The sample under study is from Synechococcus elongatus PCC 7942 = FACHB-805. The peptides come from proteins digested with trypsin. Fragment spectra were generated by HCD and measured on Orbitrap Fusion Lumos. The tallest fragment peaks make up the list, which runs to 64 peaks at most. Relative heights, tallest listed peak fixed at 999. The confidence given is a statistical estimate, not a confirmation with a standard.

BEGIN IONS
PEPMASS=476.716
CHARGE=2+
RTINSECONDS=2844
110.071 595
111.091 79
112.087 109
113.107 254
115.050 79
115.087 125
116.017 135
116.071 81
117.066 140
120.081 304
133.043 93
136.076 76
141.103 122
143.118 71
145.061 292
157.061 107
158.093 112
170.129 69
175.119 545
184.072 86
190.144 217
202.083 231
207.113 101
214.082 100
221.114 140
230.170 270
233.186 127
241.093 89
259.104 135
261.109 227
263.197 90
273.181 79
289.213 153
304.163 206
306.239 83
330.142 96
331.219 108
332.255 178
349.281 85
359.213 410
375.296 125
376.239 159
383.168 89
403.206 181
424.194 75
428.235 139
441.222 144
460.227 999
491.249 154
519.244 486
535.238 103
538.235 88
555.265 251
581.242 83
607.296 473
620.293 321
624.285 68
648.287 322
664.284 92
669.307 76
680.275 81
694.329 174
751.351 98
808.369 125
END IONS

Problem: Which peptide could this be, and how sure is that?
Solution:
1. SGGGSFGGGGGR	0.99

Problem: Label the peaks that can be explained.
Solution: 175.12 = y1 +R | 403.21 = y5 | 460.23 = y6 +G | 607.30 = y7 +F | 694.33 = y8 +S | 751.35 = y9 +G | 808.37 = y10 +G | 145.06 = b2 +SG | 202.08 = b3 +G | 259.10 = b4 +G | 158.09 = y1-NH3 | 424.19 = y11-H2O 2+ | 184.07 = b3-H2O | 241.09 = b4-H2O | 117.07 = a2 | 112.09 = immonium R-NH3 | 120.08 = immonium F

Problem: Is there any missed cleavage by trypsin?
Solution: Missed cleavages: none.

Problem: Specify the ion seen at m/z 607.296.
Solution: m/z 607.296 = y7; the last 7 residues (FGGGGGR), charge 1+.

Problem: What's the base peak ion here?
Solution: You are looking at y6 at m/z 460.227, which corresponds to the last 6 residues (GGGGGR), charge 1+.